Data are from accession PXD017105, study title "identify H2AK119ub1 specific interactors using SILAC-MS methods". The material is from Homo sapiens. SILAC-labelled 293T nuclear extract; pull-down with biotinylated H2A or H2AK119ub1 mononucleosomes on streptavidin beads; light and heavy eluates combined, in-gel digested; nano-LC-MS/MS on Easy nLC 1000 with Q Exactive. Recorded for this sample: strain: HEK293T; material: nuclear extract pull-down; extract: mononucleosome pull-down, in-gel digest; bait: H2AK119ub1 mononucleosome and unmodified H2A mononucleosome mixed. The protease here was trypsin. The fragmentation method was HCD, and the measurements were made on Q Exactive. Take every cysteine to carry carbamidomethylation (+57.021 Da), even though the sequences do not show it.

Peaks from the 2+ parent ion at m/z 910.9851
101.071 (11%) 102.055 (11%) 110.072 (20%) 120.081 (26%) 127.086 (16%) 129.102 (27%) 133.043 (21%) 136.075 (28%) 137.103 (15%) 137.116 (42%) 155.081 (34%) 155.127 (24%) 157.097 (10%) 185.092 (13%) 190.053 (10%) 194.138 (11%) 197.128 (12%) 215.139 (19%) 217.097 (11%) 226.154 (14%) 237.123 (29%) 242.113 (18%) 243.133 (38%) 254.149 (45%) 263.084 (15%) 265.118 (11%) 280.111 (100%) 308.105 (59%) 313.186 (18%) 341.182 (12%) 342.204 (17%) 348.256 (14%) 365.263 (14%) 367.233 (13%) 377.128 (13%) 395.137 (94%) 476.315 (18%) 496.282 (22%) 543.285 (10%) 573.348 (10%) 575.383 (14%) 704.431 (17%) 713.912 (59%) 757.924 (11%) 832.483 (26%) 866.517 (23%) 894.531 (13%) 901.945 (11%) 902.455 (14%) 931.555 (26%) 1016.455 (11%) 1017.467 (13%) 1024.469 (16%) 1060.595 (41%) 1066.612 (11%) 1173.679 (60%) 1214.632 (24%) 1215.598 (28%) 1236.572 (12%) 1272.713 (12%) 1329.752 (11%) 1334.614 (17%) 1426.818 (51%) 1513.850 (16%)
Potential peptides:
1) CFSPGVIEVQEVQGK[+8.0142]K[+8.0142], firm
Mods: a heavy SILAC label on K15 and a heavy SILAC label on K16
Chemical formula: C67[13C]12H129N17[15N]4O25S
Mass error: +4.6 ppm
Matched intensity: 69%
Bond coverage: 11 of 15
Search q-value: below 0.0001
Taxon: Homo sapiens
Residues the ladder does not order: C1-F2, P4-V6, G14-K15
Ions assigned:
imm Q 101.071
imm E 102.055
imm F 120.081
internal PG-CO 127.086
internal GV-CO 129.102
a1 133.043
y1-H2O 137.116
internal PG 155.081
y1 155.127
internal GV 157.097
internal SP 185.092
internal GK[+8.0142] 194.138
internal IE-CO 215.139
internal SPG 242.113
internal IE 243.133
internal PGV 254.149
a2 280.111
b2 308.105
internal SPGV 341.182
internal VIE 342.204
y3 348.256
internal PGVI 367.233
b3-H2O 377.128
b3 395.137
y4 476.315
y5 575.383
y6 704.431
y13²⁺ 713.912
y7 832.483
y8 931.555
y9 1060.595
y10 1173.679
y13 1426.818
y14 1513.850